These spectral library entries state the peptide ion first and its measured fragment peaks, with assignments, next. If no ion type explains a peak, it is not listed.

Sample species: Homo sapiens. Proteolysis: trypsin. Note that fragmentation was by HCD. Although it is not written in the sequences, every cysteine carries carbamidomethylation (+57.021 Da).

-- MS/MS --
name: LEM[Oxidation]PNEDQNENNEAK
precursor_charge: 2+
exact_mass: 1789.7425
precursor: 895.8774
mz | Abund | assignment
774.815 | 999 | y13(2+)
1401.587 | 988 | y12
390.169 | 641 | b3
887.366 | 465 | parent-NH3(2+)
864.382 | 330 | parent-CH4SO(2+) isotope
701.297 | 315 | y12(2+)
863.885 | 281 | parent-CH4SO(2+)
1061.452 | 217 | y9
743.315 | 144 | y13-CH4SO(2+) isotope
818.368 | 140 | y7
742.820 | 133 | y13-CH4SO(2+)
575.278 | 116 | y5
243.135 | 114 | b2
886.867 | 113 | parent-H2O(2+)
766.304 | 107 | y13-NH3(2+)
730.308 | 106 | b6
372.157 | 56 | b3-H2O
218.150 | 54 | y2
461.237 | 54 | y4
973.394 | 54 | b8
765.807 | 52 | y13-H2O(2+)
1190.480 | 50 | y10
839.336 | 49 | y14(2+)
704.323 | 47 | y6
845.332 | 47 | b7
1384.557 | 45 | y12-NH3
147.113 | 44 | y1
347.195 | 36 | y3
129.102 | 20 | y1-H2O
215.138 | 19 | a2
Probability correct: 99%

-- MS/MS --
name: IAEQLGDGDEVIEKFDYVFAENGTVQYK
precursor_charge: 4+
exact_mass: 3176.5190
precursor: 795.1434
mz | Abund | assignment
120.082 | 999 | imm F
809.422 | 603 | y7
695.378 | 505 | y6
938.466 | 446 | y8
1009.504 | 384 | y9
880.432 | 373 | b16(2+)
442.234 | 315 | b4
310.179 | 298 | y2
136.077 | 297 | imm Y
921.442 | 290 | y8-NH3
1156.574 | 281 | y10
438.240 | 245 | y3
537.310 | 235 | y4
201.089 | 206 | AE internal
421.211 | 195 | y3-NH3
961.963 | 192 | b17(2+)
555.324 | 188 | b5
992.481 | 187 | y9-NH3
185.130 | 187 | b2
329.149 | 185 | AEQ internal
638.357 | 179 | y5
1127.533 | 179 | b11
1028.467 | 170 | b10
219.115 | 163 | FA internal
920.455 | 156 | y8-H2O
1139.550 | 154 | y10-NH3
191.119 | 154 | FA-CO internal
792.396 | 133 | y7-NH3
258.111 | 127 | EQ internal
129.104 | 120 | y1-H2O
420.229 | 116 | y3-H2O
1240.617 | 111 | b12
554.266 | 109 | KFDY internal
1369.649 | 100 | b13
147.114 | 97 | y1
240.100 | 93 | EQ-H2O internal
314.174 | 90 | b3
157.135 | 77 | a2
525.238 | 76 | FDYV internal
173.094 | 73 | AE-CO internal
899.420 | 72 | b9
426.169 | 72 | FDY internal
527.323 | 72 | a5
727.373 | 71 | b7
791.408 | 68 | y7-H2O
348.161 | 66 | FAE internal
991.489 | 60 | y9-H2O
Probability correct: 99%